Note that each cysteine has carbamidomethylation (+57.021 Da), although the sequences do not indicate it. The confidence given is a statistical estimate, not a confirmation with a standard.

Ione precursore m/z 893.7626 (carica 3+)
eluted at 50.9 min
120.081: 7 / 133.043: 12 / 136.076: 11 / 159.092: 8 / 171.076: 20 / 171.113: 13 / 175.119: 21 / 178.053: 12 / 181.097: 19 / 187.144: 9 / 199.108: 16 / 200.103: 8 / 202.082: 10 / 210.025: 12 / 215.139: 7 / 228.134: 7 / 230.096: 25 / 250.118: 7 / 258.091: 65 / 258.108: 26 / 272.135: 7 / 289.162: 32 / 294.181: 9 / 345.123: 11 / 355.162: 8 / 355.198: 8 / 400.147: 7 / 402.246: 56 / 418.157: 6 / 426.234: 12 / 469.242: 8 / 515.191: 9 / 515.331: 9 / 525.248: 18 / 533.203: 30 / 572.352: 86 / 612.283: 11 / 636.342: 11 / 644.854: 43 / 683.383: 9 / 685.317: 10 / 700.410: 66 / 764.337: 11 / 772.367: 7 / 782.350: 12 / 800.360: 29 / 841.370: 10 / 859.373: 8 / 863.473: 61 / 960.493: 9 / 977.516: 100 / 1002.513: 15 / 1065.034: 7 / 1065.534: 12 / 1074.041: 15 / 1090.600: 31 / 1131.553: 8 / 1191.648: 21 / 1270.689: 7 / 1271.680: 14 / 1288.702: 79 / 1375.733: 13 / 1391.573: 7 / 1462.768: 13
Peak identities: 977.52: y8 | 572.35: y5 | 1288.70: y11 | 700.41: y6 | 258.09: internal PC | 863.47: y7 | 402.25: y3 | 644.85: y11²⁺ | 289.16: y2 | 1090.60: y9 | 533.20: b5 | 800.36: b8 | 258.11: b3-H2O | 230.10: internal PC-CO | 175.12: y1 | 1191.65: y10 | 171.08: b2-H2O | 181.10: internal PT-H2O | 525.25: internal PCPGI | 199.11: internal PT | 1074.04: y20²⁺ | 1271.68: y11-NH3 | 1375.73: y12 | 1462.77: y13 | 171.11: internal GI | 782.35: b8-H2O | 426.23: internal PTLN | 1065.53: y20-NH3²⁺ | 133.04: imm C(cam) | 136.08: imm Y | 612.28: internal PCPGIS | 636.34: y11-NH3²⁺ | 345.12: internal SPC | 202.08: internal SN | 515.33: y4 | 960.49: y8-NH3 | 515.19: b5-H2O | 683.38: y6-NH3 | 187.14: internal TL-CO | 355.20: internal PGIS | 469.24: internal PGISN | 355.16: b4-H2O | 228.13: internal LN | 215.14: internal TL | 1391.57: b14 | 272.14: y2-NH3 | 772.37: a8 | 1270.69: y11-H2O | 1065.03: y20-H2O²⁺ | 418.16: internal SNSE
Proposed peptide: STSPCPGISNSESSPTLNYQGILNR - 0.99
PTMs: only the fixed ones
Calculated mass: 2678.2606 Da
Precursor mass error: +2.0 ppm
Intensity explained: 90%
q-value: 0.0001
Source protein: Transducin-like enhancer protein 6 (TLE6, Q9H808)
Residues: 15-39
Species: Homo sapiens
Residues the ladder does not order: S1-C5, P6-I8, S9-E12

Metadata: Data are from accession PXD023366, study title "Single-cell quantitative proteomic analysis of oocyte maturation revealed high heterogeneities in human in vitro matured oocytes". The sample material stems from Homo sapiens. Conditions of this sample: material: oocyte (single cell); time: germinal vesicle stage; treatment: none (immature). The peptides come from proteins digested with trypsin. Setup: Q Exactive HF, HCD.